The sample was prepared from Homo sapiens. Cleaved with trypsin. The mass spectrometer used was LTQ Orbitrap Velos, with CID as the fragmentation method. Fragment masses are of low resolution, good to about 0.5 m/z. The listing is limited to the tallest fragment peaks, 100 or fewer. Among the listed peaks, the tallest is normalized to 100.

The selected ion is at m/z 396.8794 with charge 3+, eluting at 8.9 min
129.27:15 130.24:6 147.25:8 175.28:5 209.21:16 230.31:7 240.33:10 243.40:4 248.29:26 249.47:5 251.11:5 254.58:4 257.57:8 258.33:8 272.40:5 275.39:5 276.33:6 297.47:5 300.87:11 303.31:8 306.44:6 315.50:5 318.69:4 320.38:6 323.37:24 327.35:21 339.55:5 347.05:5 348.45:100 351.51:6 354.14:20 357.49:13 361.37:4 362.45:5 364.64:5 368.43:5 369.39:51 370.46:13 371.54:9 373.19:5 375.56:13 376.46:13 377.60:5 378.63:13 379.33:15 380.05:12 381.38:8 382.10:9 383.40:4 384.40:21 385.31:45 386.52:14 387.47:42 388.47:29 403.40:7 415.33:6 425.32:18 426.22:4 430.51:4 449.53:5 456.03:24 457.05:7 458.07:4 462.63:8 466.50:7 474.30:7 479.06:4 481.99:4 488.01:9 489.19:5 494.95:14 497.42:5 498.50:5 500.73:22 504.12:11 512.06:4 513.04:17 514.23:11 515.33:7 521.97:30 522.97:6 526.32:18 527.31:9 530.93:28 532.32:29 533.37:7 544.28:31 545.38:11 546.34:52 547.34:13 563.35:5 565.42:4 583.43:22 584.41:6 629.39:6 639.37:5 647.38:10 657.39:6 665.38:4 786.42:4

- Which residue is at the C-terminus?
  K (lysine).

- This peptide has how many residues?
  A total of 10 residues.

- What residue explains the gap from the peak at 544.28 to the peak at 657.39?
  Gap of 113.11 observed, consistent with residue mass 113.08 for leucine or isoleucine (L/I).

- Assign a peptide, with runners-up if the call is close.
  QETQGLQKEK
Reliability: 90%

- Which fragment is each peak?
  147.25 → y1+
323.37 → y5++
384.40 → b7-H2O++
521.97 → b9++ or y9-H2O++
530.93 → y9++
532.32 → y4+
533.37 → y4+ M+1
544.28 → b5+
545.38 → b5+ M+1
657.39 → b6+

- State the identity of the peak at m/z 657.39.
  Identity of m/z 657.39: b6+ - the first 6 residues (QETQGL), charge 1+.

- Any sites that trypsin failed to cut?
  1; cleavage was missed after K8.